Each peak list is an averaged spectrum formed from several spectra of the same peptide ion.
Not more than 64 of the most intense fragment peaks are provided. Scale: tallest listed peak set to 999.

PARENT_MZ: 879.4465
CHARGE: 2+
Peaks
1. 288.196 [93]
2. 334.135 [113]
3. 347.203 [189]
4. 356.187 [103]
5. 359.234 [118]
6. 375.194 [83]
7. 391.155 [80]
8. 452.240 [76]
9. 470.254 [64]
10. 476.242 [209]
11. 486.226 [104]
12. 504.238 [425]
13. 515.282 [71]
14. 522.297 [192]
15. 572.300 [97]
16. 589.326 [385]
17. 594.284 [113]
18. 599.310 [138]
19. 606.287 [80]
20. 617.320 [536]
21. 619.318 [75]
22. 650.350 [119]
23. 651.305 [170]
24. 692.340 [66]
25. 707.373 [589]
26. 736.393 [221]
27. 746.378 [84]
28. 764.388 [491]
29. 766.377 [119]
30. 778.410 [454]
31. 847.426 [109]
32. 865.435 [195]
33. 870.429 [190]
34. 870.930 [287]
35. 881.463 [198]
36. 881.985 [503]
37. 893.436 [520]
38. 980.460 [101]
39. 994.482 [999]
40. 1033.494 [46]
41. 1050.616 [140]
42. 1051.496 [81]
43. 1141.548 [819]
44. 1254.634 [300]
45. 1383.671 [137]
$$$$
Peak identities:
  288.20 y(2)
  359.23 y(3)
  522.30 y(4)
  650.35 y(5)
  707.37 y(6)
  778.41 y(7)
  893.44 y(8)
  994.48 y(9)
  1141.55 y(10)
  1254.63 y(11)
  1383.67 y(12)
  692.34 y(12)²⁺
  375.19 b(4)
  504.24 b(5)
  617.32 b(6)
  764.39 b(7)
  865.44 b(8)
  980.46 b(9)
  1051.50 b(10)
  486.23 b(5)-H2O
  599.31 b(6)-H2O
  746.38 b(7)-H2O
  847.43 b(8)-H2O
  1033.49 b(10)-H2O
  347.20 a(4)
  476.24 a(5)
  589.33 a(6)
  736.39 a(7)
  870.43 precursor-H2O²⁺
  870.93 precursor-NH3²⁺
  334.14 internal GFE
Rank 1: GLGFELFTDAGQYAIR
Estimated probability: 0.99
Other possibilities: -
Bond coverage: 11 of 15 | Residues whose order the peaks leave open: G1-F4, I15-R16

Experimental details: The origin of the sample is Zea mays. Fragmentation was carried out by CID.